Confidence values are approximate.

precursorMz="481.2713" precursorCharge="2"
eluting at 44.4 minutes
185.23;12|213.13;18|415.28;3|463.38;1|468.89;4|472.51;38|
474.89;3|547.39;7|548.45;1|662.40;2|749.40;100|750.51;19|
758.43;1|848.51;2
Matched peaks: 547.39 is y5, 662.40 is y6, 749.40 is y7, 848.51 is y8, 213.13 is b2, 415.28 is b4, 758.43 is b7, 185.23 is a2, 472.51 is prec-H2O++, 548.45 is y5 iso1, 750.51 is y7 iso1
Peptide call: IVSDPFVGK (confident)
Intensity explained: 96% | Bonds covered: 5 of 8 | Organism: Butyrivibrio fibrisolvens | Residues whose order the peaks leave open: P5-V7, G8-K9

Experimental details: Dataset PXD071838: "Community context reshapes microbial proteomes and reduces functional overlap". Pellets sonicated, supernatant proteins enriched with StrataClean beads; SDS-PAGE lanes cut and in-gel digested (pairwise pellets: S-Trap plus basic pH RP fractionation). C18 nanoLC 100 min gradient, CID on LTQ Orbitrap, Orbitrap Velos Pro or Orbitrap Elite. Protein cleavage by trypsin. Dissociation method: CID. The fragment scans are low resolution (about ±0.5 m/z).